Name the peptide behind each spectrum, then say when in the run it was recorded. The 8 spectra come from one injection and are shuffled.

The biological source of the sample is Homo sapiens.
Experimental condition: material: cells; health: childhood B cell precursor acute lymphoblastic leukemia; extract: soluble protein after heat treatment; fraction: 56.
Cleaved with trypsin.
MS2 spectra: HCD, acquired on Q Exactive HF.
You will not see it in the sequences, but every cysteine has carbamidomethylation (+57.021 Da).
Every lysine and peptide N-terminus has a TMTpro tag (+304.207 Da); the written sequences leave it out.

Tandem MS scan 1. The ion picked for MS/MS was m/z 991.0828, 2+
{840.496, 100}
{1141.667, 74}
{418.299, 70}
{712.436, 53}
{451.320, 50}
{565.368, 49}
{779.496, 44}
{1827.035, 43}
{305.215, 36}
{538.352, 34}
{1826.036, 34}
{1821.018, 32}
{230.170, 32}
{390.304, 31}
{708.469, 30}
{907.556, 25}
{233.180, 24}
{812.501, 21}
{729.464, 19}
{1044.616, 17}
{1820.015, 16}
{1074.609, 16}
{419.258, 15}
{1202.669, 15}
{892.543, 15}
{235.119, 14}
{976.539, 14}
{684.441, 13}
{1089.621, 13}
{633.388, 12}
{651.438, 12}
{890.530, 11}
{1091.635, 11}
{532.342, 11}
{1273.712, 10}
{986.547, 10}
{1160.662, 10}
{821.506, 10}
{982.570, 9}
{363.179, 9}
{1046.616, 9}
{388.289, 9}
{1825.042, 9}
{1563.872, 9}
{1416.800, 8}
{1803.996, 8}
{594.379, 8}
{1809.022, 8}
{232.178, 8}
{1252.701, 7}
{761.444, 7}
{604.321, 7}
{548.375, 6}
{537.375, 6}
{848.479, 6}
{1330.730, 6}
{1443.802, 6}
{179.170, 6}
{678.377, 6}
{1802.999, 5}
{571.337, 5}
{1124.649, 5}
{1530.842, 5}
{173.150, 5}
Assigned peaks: [(451.320, "y1"), (538.352, "y2"), (651.438, "y3"), (779.496, "y5"), (907.556, "y6"), (1044.616, "y7"), (1141.667, "y8"), (571.337, "y8^2"), (1416.800, "y10"), (1563.872, "y11"), (418.299, "b1"), (565.368, "b2"), (712.436, "b3"), (840.496, "b4"), (1074.609, "b6"), (1202.669, "b7"), (1273.712, "b8"), (1330.730, "b9"), (1443.802, "b10"), (1530.842, "b11"), (890.530, "y6-NH3"), (1124.649, "y8-NH3"), (1252.701, "y9-NH3"), (390.304, "a1"), (537.375, "a2"), (684.441, "a3"), (812.501, "a4"), (1046.616, "a6"), (982.570, "prec-NH3^2"), (235.119, "int(PH)"), (363.179, "int(QPH)"), (604.321, "int(PHQAGL)"), (305.215, "intact tag")]
Shortlist:
#1 LFFQPHQAGLSK (0.99)
Recorded at 40.3 min

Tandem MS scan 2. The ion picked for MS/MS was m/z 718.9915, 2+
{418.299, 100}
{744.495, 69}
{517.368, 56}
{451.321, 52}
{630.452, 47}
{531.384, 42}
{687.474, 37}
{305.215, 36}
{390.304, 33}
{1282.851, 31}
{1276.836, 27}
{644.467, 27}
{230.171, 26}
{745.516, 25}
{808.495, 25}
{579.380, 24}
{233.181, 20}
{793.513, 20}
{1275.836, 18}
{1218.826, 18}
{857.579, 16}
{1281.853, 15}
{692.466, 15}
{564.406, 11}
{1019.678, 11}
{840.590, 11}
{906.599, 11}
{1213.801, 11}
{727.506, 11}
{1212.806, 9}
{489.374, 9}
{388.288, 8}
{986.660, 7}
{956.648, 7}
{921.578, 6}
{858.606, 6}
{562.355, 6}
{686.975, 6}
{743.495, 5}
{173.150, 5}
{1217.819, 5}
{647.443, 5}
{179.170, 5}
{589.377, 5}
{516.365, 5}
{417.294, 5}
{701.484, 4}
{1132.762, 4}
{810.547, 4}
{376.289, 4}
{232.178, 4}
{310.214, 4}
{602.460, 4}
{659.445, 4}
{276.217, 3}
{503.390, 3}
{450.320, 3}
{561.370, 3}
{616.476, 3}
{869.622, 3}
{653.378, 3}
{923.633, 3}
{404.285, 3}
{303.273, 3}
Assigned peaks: [(451.321, "y1"), (579.380, "y2"), (692.466, "y3"), (793.513, "y4"), (906.599, "y5"), (1019.678, "y6"), (418.299, "b1"), (531.384, "b2"), (644.467, "b3"), (745.516, "b4"), (858.606, "b5"), (986.660, "b6"), (561.370, "y2-H2O"), (562.355, "y2-NH3"), (727.506, "b4-H2O"), (840.590, "b5-H2O"), (390.304, "a1"), (503.390, "a2"), (616.476, "a3"), (305.215, "intact tag")]
Shortlist:
#1 LLLTIQK (0.99)
Recorded at 49.6 min

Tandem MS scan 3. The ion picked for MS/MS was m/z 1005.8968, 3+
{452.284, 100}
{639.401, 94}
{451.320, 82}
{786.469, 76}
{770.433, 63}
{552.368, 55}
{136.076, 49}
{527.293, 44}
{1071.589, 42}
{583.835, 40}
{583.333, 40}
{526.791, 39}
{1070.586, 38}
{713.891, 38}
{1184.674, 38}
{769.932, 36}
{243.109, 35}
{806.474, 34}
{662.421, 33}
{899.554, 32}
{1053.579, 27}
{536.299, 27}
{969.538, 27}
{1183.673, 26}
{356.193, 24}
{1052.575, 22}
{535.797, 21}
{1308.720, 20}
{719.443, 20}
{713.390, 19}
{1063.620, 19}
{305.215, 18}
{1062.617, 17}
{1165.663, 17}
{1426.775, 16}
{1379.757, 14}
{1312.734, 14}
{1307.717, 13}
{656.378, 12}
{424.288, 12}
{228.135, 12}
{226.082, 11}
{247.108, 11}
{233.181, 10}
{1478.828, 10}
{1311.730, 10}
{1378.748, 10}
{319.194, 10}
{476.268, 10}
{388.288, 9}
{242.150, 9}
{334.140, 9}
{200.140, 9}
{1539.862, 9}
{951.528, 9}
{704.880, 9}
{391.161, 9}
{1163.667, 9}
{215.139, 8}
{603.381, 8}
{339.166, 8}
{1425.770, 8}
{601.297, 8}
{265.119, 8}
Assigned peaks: [(451.320, "y1"), (552.368, "y2"), (639.401, "y3"), (786.469, "y4"), (899.554, "y5"), (1062.617, "y6"), (1163.667, "y7"), (1307.717, "y9"), (1378.748, "y10"), (452.284, "b1"), (662.421, "b3"), (719.443, "b4"), (806.474, "b5"), (969.538, "b6"), (1070.586, "b7"), (1183.673, "b8"), (1311.730, "b9"), (1425.770, "b10"), (951.528, "b6-H2O"), (1052.575, "b7-H2O"), (1165.663, "b8-H2O"), (424.288, "a1"), (200.140, "int(NI-CO)"), (215.139, "int(TI)"), (228.135, "int(NI)"), (242.150, "int(IQ)"), (243.109, "int(QN)"), (247.108, "int(YT-H2O)"), (265.119, "int(YT)"), (356.193, "int(IQN)"), (136.076, "Y immonium"), (305.215, "intact tag"), (1053.579, "b7-H2O M+1"), (1063.620, "y6 M+1"), (1071.589, "b7 M+1"), (1184.674, "b8 M+1"), (1308.720, "y9 M+1"), (1312.734, "b9 M+1"), (1379.757, "y10 M+1")]
Shortlist:
#1 FPLGSYTIQNIVAGSTYLFSTK (0.99)
Recorded at 61.0 min

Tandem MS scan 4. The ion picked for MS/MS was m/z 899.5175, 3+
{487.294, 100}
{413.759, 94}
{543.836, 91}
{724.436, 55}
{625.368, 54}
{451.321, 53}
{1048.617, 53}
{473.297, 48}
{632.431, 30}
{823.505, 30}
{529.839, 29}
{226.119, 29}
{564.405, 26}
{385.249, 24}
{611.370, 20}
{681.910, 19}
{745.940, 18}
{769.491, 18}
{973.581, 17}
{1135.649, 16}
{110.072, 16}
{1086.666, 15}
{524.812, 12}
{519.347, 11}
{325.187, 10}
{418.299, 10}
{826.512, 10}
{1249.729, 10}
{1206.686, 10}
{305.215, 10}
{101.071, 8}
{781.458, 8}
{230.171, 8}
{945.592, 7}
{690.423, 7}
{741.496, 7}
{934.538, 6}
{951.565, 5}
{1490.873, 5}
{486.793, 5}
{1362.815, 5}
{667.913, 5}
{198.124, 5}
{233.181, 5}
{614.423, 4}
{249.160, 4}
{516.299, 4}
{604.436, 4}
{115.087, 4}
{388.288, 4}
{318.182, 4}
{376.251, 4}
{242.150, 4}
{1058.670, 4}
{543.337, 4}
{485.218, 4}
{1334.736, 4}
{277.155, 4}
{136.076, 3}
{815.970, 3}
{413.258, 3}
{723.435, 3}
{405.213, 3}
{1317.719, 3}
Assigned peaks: [(451.321, "y1"), (564.405, "y2"), (724.436, "y3"), (823.505, "y4"), (951.565, "y5"), (1048.617, "y6"), (524.812, "y6^2"), (1135.649, "y7"), (1206.686, "y8"), (1334.736, "y9"), (418.299, "b1"), (519.347, "b2"), (632.431, "b3"), (769.491, "b4"), (385.249, "b4^2"), (826.512, "b5"), (413.759, "b5^2"), (973.581, "b6"), (487.294, "b6^2"), (1086.666, "b7"), (543.836, "b7^2"), (1249.729, "b8"), (625.368, "b8^2"), (1362.815, "b9"), (681.910, "b9^2"), (1490.873, "b10"), (745.940, "b10^2"), (781.458, "b11^2"), (934.538, "y5-NH3"), (516.299, "y6-NH3^2"), (1317.719, "y9-NH3"), (614.423, "b3-H2O"), (815.970, "b12-H2O^2"), (604.436, "a3"), (741.496, "a4"), (945.592, "a6"), (1058.670, "a7"), (198.124, "int(PQ-CO)"), (226.119, "int(PQ)"), (242.150, "int(LQ)"), (249.160, "int(IY-CO)"), (277.155, "int(IY)"), (318.182, "int(GFI)"), (325.187, "int(PQV)"), (405.213, "int(YLQ)"), (485.218, "int(PQVC)"), (101.071, "Q immonium"), (110.072, "H immonium"), (136.076, "Y immonium"), (305.215, "intact tag")]
Shortlist:
#1 ITLHGFIYLQASPQVCLK (0.90)
Recorded at 51.9 min

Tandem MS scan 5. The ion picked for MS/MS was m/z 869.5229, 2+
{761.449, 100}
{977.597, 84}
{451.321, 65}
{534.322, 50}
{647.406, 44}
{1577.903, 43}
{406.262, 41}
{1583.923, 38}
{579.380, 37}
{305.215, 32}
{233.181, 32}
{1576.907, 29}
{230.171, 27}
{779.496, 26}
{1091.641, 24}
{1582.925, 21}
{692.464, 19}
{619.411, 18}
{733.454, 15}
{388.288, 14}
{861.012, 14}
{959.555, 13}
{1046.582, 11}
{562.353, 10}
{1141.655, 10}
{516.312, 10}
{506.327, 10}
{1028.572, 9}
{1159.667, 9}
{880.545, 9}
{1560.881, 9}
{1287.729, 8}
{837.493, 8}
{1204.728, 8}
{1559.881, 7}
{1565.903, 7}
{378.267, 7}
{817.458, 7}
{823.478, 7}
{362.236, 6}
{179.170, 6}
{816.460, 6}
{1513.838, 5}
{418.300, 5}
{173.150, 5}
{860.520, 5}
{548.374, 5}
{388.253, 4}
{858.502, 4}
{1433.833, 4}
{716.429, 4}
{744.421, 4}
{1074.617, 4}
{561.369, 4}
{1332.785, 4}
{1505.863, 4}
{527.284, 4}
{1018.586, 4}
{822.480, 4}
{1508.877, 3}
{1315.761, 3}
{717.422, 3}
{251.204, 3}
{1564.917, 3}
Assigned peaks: [(451.321, "y1"), (579.380, "y2"), (692.464, "y3"), (779.496, "y4"), (880.545, "y5"), (977.597, "y6"), (1091.641, "y7"), (1204.728, "y8"), (1332.785, "y9"), (406.262, "b1"), (534.322, "b2"), (647.406, "b3"), (761.449, "b4"), (858.502, "b5"), (959.555, "b6"), (1046.582, "b7"), (1159.667, "b8"), (1287.729, "b9"), (561.369, "y2-H2O"), (562.353, "y2-NH3"), (1074.617, "y7-NH3"), (1315.761, "y9-NH3"), (516.312, "b2-H2O"), (744.421, "b4-NH3"), (1028.572, "b7-H2O"), (1141.655, "b8-H2O"), (378.267, "a1"), (506.327, "a2"), (619.411, "a3"), (733.454, "a4"), (1018.586, "a7"), (860.520, "prec-H2O^2"), (861.012, "prec-NH3^2"), (527.284, "int(PTSLQ)"), (305.215, "intact tag")]
Shortlist:
#1 TQLNPTSLQK (0.99)
Recorded at 35.8 min

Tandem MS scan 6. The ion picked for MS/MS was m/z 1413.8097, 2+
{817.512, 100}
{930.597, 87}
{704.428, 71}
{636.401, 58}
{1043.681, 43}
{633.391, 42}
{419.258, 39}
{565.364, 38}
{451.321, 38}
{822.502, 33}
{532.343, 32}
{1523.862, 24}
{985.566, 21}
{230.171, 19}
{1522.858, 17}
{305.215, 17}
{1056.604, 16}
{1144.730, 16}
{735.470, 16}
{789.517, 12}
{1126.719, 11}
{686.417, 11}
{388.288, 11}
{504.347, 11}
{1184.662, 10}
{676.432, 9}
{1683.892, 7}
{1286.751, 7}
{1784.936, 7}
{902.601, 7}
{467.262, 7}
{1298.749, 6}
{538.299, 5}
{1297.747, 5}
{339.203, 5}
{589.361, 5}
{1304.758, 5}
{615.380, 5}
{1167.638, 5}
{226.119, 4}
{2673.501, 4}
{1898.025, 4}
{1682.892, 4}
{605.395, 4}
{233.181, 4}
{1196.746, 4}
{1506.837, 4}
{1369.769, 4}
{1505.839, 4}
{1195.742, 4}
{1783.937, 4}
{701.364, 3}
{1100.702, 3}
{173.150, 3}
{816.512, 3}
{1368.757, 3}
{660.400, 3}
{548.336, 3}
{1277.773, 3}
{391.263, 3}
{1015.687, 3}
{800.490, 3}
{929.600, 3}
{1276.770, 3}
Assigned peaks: [(451.321, "y1"), (565.364, "y2"), (636.401, "y3"), (735.470, "y4"), (822.502, "y5"), (985.566, "y6"), (1056.604, "y7"), (1184.662, "y8"), (1297.747, "y9"), (1522.858, "y12"), (1682.892, "y13"), (1783.937, "y14"), (419.258, "b1"), (532.343, "b2"), (633.391, "b3"), (704.428, "b4"), (817.512, "b5"), (930.597, "b6"), (1043.681, "b7"), (1144.730, "b8"), (1304.758, "b9"), (548.336, "y2-NH3"), (1167.638, "y8-NH3"), (1505.839, "y12-NH3"), (615.380, "b3-H2O"), (686.417, "b4-H2O"), (800.490, "b5-NH3"), (1126.719, "b8-H2O"), (1286.751, "b9-H2O"), (391.263, "a1"), (504.347, "a2"), (605.395, "a3"), (676.432, "a4"), (789.517, "a5"), (902.601, "a6"), (1015.687, "a7"), (1276.770, "a9"), (226.119, "int(PGA)"), (339.203, "int(PGAL)"), (467.262, "int(PGALQ)"), (538.299, "int(PGALQA)"), (305.215, "intact tag"), (1277.773, "a9 M+1"), (1298.749, "y9 M+1"), (1506.837, "y12-NH3 M+1"), (1523.862, "y12 M+1"), (1683.892, "y13 M+1"), (1784.936, "y14 M+1")]
Shortlist:
#1 NLTALLLTCPGALQAYSVANK (0.99)
Recorded at 57.6 min

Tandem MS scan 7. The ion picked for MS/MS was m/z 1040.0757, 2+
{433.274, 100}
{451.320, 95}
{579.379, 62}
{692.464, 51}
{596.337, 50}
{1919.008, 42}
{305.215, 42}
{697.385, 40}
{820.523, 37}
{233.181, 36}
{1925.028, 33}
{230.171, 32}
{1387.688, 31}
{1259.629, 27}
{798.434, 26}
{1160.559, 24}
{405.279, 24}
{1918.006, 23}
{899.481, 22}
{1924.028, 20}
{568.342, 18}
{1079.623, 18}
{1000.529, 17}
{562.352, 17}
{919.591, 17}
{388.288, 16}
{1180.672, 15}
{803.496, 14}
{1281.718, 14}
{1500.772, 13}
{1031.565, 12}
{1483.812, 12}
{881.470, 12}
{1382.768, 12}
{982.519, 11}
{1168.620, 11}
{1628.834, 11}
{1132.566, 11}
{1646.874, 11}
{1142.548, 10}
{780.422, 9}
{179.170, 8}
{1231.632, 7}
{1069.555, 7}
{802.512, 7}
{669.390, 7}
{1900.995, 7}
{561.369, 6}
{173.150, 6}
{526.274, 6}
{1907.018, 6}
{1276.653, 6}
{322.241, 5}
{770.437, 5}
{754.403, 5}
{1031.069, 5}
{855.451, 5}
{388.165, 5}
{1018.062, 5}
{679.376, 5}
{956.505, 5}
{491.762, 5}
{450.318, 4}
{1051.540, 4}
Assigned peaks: [(451.320, "y1"), (579.379, "y2"), (692.464, "y3"), (820.523, "y4"), (919.591, "y5"), (1079.623, "y6"), (1180.672, "y7"), (1281.718, "y8"), (1382.768, "y9"), (1483.812, "y10"), (1646.874, "y11"), (433.274, "b1"), (596.337, "b2"), (697.385, "b3"), (798.434, "b4"), (899.481, "b5"), (1000.529, "b6"), (1160.559, "b7"), (1259.629, "b8"), (1387.688, "b9"), (1500.772, "b10"), (1628.834, "b11"), (561.369, "y2-H2O"), (562.352, "y2-NH3"), (802.512, "y4-H2O"), (803.496, "y4-NH3"), (679.376, "b3-H2O"), (780.422, "b4-H2O"), (881.470, "b5-H2O"), (982.519, "b6-H2O"), (1142.548, "b7-H2O"), (405.279, "a1"), (568.342, "a2"), (669.390, "a3"), (770.437, "a4"), (1132.566, "a7"), (1231.632, "a8"), (1031.069, "prec-H2O^2"), (1031.565, "prec-NH3^2"), (388.165, "int(CVQ)"), (305.215, "intact tag")]
Shortlist:
#1 QYTTTTCVQLQK (0.99)
Recorded at 35.3 min

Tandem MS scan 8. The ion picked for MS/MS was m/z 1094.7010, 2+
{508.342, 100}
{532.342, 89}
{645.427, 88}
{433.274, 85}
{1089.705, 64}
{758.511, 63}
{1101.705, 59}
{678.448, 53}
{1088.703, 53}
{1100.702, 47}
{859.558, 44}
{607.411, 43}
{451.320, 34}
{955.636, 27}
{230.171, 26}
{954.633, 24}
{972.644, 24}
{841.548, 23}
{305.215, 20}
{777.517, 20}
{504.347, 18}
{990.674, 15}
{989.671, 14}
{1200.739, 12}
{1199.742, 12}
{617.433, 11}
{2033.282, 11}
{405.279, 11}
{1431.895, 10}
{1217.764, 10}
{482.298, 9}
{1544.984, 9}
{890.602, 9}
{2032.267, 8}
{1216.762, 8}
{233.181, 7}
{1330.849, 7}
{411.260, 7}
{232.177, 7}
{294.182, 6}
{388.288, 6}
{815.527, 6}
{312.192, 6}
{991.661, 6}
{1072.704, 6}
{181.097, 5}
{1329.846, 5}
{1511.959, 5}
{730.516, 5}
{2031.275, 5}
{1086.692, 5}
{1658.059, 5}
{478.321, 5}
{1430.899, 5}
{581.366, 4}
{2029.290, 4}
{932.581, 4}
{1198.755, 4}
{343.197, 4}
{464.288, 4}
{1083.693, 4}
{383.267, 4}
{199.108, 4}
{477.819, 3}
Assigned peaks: [(451.320, "y1"), (508.342, "y2"), (607.411, "y3"), (678.448, "y4"), (777.517, "y5"), (890.602, "y6"), (1088.703, "y8"), (1216.762, "y9"), (1329.846, "y10"), (1430.899, "y11"), (433.274, "b1"), (532.342, "b2"), (645.427, "b3"), (758.511, "b4"), (859.558, "b5"), (972.644, "b6"), (1100.702, "b7"), (1198.755, "y9-H2O"), (1199.742, "y9-NH3"), (841.548, "b5-H2O"), (954.633, "b6-H2O"), (405.279, "a1"), (504.347, "a2"), (617.433, "a3"), (730.516, "a4"), (1072.704, "a7"), (181.097, "int(PT-H2O)"), (199.108, "int(PT)"), (294.182, "int(PTL-H2O)"), (312.192, "int(PTL)"), (343.197, "int(TLQ)"), (383.267, "int(LVAV)"), (411.260, "int(PTLV)"), (482.298, "int(PTLVA)"), (581.366, "int(PTLVAV)"), (305.215, "intact tag"), (955.636, "b6-H2O M+1"), (1089.705, "y8 M+1"), (1101.705, "b7 M+1"), (1200.739, "y9-NH3 M+1"), (1217.764, "y9 M+1"), (1330.849, "y10 M+1")]
Shortlist:
#1 QVILTLQPTLVAVGK (0.99)
Recorded at 55.6 min